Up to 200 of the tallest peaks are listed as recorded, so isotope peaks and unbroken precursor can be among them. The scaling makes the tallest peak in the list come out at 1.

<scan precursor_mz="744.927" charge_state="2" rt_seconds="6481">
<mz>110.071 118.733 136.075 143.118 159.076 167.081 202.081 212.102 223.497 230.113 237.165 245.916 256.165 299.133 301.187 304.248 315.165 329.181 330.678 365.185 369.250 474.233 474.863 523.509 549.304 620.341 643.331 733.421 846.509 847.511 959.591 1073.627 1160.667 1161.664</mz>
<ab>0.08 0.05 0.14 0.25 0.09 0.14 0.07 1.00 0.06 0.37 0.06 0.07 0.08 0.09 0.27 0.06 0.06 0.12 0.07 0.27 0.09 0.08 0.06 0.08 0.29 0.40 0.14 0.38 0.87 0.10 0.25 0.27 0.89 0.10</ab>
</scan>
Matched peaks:
y3	365.185
y5	549.304
y6	620.341
y7	733.421
y8	846.509
y9	959.591
y10	1073.627
y11	1160.667
b2	159.076
b3	230.113
b4	329.181
b3-H2O	212.102
a4	301.187
internal SN	202.081
internal IAA	256.165
internal SNI	315.165
internal LIAA	369.250
y8 iso1	847.511
y11 iso1	1161.664
Potential peptides:
1. ASAVSNILIAAIMSK - 99%
Modified residues: none; Elemental formula: C65H117N17O20S; Monoisotopic mass: 1487.8382 Da; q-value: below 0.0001; Precursor neutral mass: 1487.839 Da; Order not fixed by the main ion series: A1-S2, A11-I12, M13-K15

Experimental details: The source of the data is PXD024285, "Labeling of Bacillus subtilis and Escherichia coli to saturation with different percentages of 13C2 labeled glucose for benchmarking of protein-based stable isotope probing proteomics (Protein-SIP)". Organisms in this study: Escherichia coli and Bacillus subtilis subsp. subtilis 6051-HGW. Recorded for this sample: strain: ATCC 6051; material: cells; medium: Bacillus minimal medium with glucose; treatment: glucose-2-13C labeling; dose: 0% 13C2 glucose (natural abundance). Peptides were produced with trypsin as the protease. Fragmentation: HCD; instrument: Q Exactive Plus.